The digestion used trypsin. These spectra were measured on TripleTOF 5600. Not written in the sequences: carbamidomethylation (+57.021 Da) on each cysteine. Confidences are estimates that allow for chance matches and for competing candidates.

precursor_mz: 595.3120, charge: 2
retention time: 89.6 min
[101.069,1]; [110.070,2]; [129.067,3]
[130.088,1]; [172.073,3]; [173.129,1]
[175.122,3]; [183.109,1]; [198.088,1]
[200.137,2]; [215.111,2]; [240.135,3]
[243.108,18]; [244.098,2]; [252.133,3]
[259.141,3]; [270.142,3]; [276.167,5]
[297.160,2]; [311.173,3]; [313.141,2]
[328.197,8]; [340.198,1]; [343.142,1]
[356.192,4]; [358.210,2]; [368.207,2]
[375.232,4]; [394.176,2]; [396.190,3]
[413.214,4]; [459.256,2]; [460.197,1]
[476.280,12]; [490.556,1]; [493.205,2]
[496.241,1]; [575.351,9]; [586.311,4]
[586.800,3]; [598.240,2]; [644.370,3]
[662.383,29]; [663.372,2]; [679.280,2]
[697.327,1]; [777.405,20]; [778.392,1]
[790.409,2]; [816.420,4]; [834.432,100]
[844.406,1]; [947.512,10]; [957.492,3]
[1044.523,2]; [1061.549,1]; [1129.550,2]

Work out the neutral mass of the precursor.
Take the m/z, subtract 1.00728, multiply what remains by 2, and you get 1188.609 Da.

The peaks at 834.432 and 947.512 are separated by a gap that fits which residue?
The separation is 113.080, consistent with leucine or isoleucine (L/I) at residue mass 113.084.

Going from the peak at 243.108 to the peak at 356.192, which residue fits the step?
The observed gap, 113.084, agrees with the residue mass of leucine or isoleucine (L/I), 113.084.

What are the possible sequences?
{"AGNLGDSVTVTR": 0.99}

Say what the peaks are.
101.069 is a2, 129.067 is b2, 172.073 is GN internal, 175.122 is y1, 215.111 is a3, 243.108 is b3, 259.141 is y2-NH3, 276.167 is y2, 328.197 is a4, 356.192 is b4, 358.210 is y3-NH3, 375.232 is y3, 396.190 is b5-NH3, 413.214 is b5, 459.256 is y4-NH3, 476.280 is y4, 575.351 is y5, 586.311 is precursor-H2O++, 586.800 is precursor-NH3++, 598.240 is b7-NH3, 644.370 is y6-H2O, 662.383 is y6, 777.405 is y7, 816.420 is y8-H2O, 834.432 is y8, 947.512 is y9, 1044.523 is y10-NH3, 1061.549 is y10

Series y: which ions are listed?
y1, y2, y3, y4, y5, y6, y7, y8, y9 and y10.

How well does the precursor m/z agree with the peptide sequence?
Taking 595.3122 as the calculated m/z, the error equals -0.4 ppm.

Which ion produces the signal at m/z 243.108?
The ion at m/z 243.108 is b3, corresponding to the first 3 residues (AGN), charge 1+.